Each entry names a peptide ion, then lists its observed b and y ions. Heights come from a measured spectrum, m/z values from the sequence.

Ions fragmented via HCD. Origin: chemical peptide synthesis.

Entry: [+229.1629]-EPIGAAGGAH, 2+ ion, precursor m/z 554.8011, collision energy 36
156.077 999 y1
227.114 120 y2
284.135 60 y3
341.157 100 y4
359.213 300 b1
412.194 60 y5
456.266 30 b2
483.231 20 y6
540.253 50 y7
569.350 60 b3
626.371 90 b4
697.408 130 b5
750.389 70 y9
768.445 60 b6
825.467 50 b7
882.488 180 b8
953.525 150 b9

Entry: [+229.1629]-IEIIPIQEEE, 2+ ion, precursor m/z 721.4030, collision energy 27
148.060 70 y1
277.103 40 y2
343.254 10 b1
406.146 30 y3
472.297 40 b2
534.204 40 y4
585.381 160 b3
698.465 999 b4
744.341 190 y6
795.518 30 b5
857.425 10 y7
908.602 320 b6
1036.660 190 b7
1165.703 130 b8

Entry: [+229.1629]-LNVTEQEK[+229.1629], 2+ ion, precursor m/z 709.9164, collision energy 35
343.254 639 b1
376.276 719 y1
457.297 999 b2
505.318 350 y2
556.366 480 b3
633.377 440 y3
657.413 290 b4
762.419 300 y4
786.456 410 b5
863.467 599 y5
914.514 250 b6
962.536 240 y6
1043.557 270 b7
1076.578 500 y7

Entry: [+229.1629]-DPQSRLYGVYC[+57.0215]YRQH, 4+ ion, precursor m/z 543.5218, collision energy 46
156.077 579 y1
284.135 20 y2
302.154 10 y4 2+
345.197 999 b1
382.169 30 y5 2+
407.224 290 b5 2+
440.236 70 y3
442.250 40 b2
463.701 10 y6 2+
463.766 90 b6 2+
545.298 130 b7 2+
570.308 120 b3
573.809 529 b8 2+
603.300 150 y4
623.343 120 b9 2+
629.984 20 b13 3+
657.341 50 b4
704.875 40 b10 2+
763.330 140 y5
801.386 10 y12 2+
866.422 10 b12 2+
926.394 70 y6
1082.484 10 y8
1146.610 20 b8

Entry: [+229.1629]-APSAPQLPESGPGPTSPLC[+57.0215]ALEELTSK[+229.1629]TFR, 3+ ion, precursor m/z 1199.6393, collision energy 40
175.119 90 y1
301.207 569 b1
322.187 50 y2
398.260 50 b2
423.235 70 y3
434.266 20 y5 2+
485.292 300 b3
541.332 30 y7 2+
556.329 999 b4
605.853 40 y8 2+
653.382 40 b5
726.917 30 y10 2+
780.493 60 y4
781.441 819 b6
842.451 50 y12 2+
867.525 210 y5
894.525 669 b7
947.519 120 y14 2+
968.573 140 y6
991.035 60 y15 2+
1081.657 190 y7
1090.085 60 y17 2+
1118.596 30 y18 2+
1120.620 110 b9
1167.122 70 y19 2+
1195.633 30 y20 2+
1207.652 80 b10
1210.699 180 y8
1239.149 20 y21 2+
1264.673 120 b11
1339.742 150 y9
1352.197 40 y23 2+
1418.748 30 b13
1452.826 100 y10
1523.863 100 y11
1796.978 20 y13
1894.031 100 y14

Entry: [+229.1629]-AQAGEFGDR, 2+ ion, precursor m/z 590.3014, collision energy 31
175.119 999 y1
301.207 270 b1
429.266 180 b2
494.236 569 y4
500.303 90 b3
557.324 70 b4
680.300 60 y6
686.367 809 b5
751.337 90 y7
833.435 250 b6
879.396 260 y8
890.457 60 b7
1005.484 889 b8

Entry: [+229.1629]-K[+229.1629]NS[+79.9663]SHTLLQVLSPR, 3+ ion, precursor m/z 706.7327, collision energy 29
175.119 689 y1
272.172 589 y2
294.218 270 b1 2+
351.239 290 b2 2+
359.204 559 y3
434.738 140 b3 2+
472.288 450 y4
546.784 599 b5 2+
571.356 509 y5
582.348 190 y10 2+
597.308 320 b6 2+
699.415 999 y6
710.392 490 b8 2+
774.421 599 b9 2+
812.499 779 y7
823.955 340 b10 2+
880.497 280 b11 2+
925.583 619 y8
972.540 150 b13 2+
1026.631 809 y9
1163.690 180 y10
1250.722 490 y11

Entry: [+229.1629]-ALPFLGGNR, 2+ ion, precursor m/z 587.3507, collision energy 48
175.119 310 y1
289.162 30 y2
301.207 999 b1
346.183 40 y3
403.205 100 y4
414.291 689 b2
511.344 60 b3
516.289 70 y5
658.413 190 b4
663.357 40 y6
760.410 150 y7
771.497 10 b5
873.494 30 y8

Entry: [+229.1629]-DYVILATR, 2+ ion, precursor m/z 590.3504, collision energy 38
175.119 949 y1
276.167 110 y2
345.197 579 b1
347.204 130 y3
460.288 130 y4
508.260 430 b2
573.372 160 y5
607.329 999 b3
672.440 140 y6
720.413 919 b4
833.497 370 b5
835.504 480 y7
904.534 180 b6
1005.582 60 b7

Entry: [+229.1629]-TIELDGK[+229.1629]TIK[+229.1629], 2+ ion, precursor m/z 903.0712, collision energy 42
331.218 999 b1
376.276 819 y1
444.302 370 b2
489.360 280 y2
502.847 250 y5 2+
573.345 699 b3
590.407 250 y3
608.371 40 b7 2+
616.903 20 y7 2+
658.895 50 b8 2+
681.424 30 y8 2+
686.429 150 b4
737.966 40 y9 2+
801.456 490 b5
858.477 60 b6
947.665 20 y4
1004.687 380 y5
1119.714 90 y6
1215.735 70 b7
1232.798 60 y7
1316.783 60 b8
1361.840 20 y8
1429.867 20 b9
1474.925 30 y9

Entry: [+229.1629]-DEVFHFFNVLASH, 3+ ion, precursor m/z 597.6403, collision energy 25
156.077 714 y1
243.109 333 y2
314.146 143 y3
427.230 95 y4
429.221 999 b5 2+
474.240 48 b2
502.756 523 b6 2+
526.298 95 y5
536.272 190 y9 2+
573.308 143 b3
576.290 190 b7 2+
633.311 380 b8 2+
640.341 190 y6
682.845 714 b9 2+
720.377 619 b4
739.388 380 b10 2+
774.906 476 b11 2+
787.410 380 y7
818.422 285 b12 2+
857.435 143 b5
934.478 333 y8